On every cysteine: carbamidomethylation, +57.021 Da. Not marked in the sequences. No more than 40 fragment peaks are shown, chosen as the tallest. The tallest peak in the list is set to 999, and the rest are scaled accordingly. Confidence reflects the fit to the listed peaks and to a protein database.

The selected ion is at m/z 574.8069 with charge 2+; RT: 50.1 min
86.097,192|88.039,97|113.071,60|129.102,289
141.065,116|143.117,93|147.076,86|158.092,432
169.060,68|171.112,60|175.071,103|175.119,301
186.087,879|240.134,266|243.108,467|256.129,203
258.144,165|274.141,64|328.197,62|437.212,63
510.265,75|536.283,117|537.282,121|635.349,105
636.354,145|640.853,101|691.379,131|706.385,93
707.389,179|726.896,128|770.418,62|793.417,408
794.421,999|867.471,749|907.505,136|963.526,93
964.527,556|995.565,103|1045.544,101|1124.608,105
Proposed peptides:
1. NAGISAVVFDR - 99%
Modified residues: none; Backbone bonds with an ion: 8 of 10; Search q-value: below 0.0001; From protein: Large ribosomal subunit protein uL18 (rplR, A0A9R0NRA9); Measured neutral mass: 1147.599 Da; Order taken from the database: N1-A2, F9-D10
Peaks accounted for:
L/I immonium	86.097
D immonium	88.039
a2	158.092
b2-NH3	169.060
y1	175.119
b2	186.087
GIS-H2O internal	240.134
b3	243.108
GIS internal	258.144
y3	437.212
y4	536.283
y5	635.349
y6	706.385
y7	793.417
y9	963.526

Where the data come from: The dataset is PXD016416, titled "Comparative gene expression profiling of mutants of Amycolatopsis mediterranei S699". Organism(s): Amycolatopsis mediterranei S699. Experimental condition: material: cells. The digesting enzyme was trypsin. Instrument for these spectra: Q Exactive.